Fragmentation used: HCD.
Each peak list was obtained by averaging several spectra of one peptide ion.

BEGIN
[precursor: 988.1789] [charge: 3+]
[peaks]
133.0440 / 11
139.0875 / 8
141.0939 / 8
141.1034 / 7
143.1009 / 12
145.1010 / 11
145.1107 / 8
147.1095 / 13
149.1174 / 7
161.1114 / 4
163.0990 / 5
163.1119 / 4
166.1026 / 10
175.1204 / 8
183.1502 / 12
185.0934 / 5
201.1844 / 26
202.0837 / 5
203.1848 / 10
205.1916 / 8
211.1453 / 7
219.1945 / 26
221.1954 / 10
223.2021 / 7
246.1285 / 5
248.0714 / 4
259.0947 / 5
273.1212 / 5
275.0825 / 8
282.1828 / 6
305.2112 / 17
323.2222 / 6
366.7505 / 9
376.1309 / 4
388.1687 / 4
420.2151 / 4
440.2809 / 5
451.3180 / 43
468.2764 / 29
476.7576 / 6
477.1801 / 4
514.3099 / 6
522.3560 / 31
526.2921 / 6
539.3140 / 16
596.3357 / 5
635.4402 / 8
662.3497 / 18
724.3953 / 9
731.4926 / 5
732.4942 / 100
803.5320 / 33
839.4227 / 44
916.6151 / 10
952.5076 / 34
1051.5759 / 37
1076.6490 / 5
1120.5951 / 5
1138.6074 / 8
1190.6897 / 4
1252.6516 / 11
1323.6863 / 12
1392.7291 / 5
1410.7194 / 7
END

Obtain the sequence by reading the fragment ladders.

Taking the precursor at m/z 988.1789 with its charge of 3+, we get a neutral mass of 2961.515 Da.

y ladder, starting at 19.018 for water plus a proton, read from the C-terminus:
y1 451.3180: +432.3002 = K(+304.21)
y2 522.3560: +71.0380 = A
y3 635.4402: +113.0842 = L/I
y4 732.4942: +97.0540 = P
y5 803.5320: +71.0378 = A
y6 916.6151: +113.0831 = L/I
y? 1076.6490: +160.0339 = perhaps C + G (order unknown)
y? 1190.6897: +114.0407 = N
Whole peptide (MH+) minus the last y ion: 1771.83 = unidentified residues

Here is the b series, read from the N-terminus and starting from a proton (1.007):
b1 468.2764: +467.2691 = Y with the terminal +304.21
b2 539.3140: +71.0376 = A
b3 596.3357: +57.0217 = G
b4 724.3953: +128.0596 = Q
b5 839.4227: +115.0274 = D
b6 952.5076: +113.0849 = L/I
b7 1051.5759: +99.0683 = V
b8 1138.6074: +87.0315 = S
b9 1252.6516: +114.0442 = N
b10 1323.6863: +71.0347 = A
b11 1410.7194: +87.0331 = S

Given the precursor mass, the b ion at 1410.7194 and the y ion at 1190.6897 break bonds that are 362.12 apart: unidentified residues

From these steps alone: (itraq8)-YAGQDLVSNAS{362.12}N{160.0339}LAPLAK(itraq8). I and L are not distinguished.

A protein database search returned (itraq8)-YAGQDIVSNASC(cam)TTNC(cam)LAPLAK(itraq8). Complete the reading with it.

- C(cam)TT: calculated 362.126, observed 362.12
- C(cam): calculated 160.031, observed 160.0339
Calculated mass 2961.515 Da; observed 2961.515 Da.

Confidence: firm, 99%
Annotation:
133.0440  immonium C(cam)
183.1502  int PL-CO
202.0837  int SN
211.1453  int PL
248.0714  int SC(cam)
273.1212  int SNA
275.0825  int NC(cam)
282.1828  int LAP
305.2112  cleaved tag
366.7505  y4++
376.1309  int TNC(cam)
388.1687  int NC(cam)L
440.2809  a1
451.3180  y1
468.2764  b1
477.1801  int C(cam)TTN
522.3560  y2
539.3140  b2
596.3357  b3
635.4402  y3
724.3953  b4
732.4942  y4
803.5320  y5
839.4227  b5
916.6151  y6
952.5076  b6
1051.5759  b7
1076.6490  y7
1120.5951  b8-H2O
1138.6074  b8
1190.6897  y8
1252.6516  b9
1323.6863  b10
1410.7194  b11